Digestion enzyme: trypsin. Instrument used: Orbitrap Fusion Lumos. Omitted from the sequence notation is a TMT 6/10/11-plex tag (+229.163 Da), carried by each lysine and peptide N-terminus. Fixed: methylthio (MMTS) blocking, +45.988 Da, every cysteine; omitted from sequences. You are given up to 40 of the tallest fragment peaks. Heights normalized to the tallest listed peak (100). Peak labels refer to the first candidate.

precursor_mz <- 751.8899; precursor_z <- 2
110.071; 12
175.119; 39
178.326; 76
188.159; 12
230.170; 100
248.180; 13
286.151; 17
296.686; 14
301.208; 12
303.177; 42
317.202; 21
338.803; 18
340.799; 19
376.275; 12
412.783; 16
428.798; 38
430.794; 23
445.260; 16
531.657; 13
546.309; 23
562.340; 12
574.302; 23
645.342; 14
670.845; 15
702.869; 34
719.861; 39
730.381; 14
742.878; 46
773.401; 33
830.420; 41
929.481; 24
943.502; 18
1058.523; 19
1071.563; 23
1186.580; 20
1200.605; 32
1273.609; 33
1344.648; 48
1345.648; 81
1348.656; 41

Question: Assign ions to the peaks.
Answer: 175.119: y1, 230.170: tag ion, 286.151: y2-NH3, 303.177: y2, 317.202: b1, 445.260: b2, 546.309: a3, 574.302: b3, 645.342: b4, 730.381: y6, 742.878: precursor-H2O^2+, 773.401: b5, 830.420: b6, 929.481: y8, 943.502: b7, 1058.523: y9, 1071.563: b8, 1186.580: y10, 1200.605: b9

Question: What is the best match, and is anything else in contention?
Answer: {"SQEAQGLQEQR": 0.99}

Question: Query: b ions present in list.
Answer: b1, b2, b3, b4, b5, b6, b7, b8 and b9.

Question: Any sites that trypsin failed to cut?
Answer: No missed sites.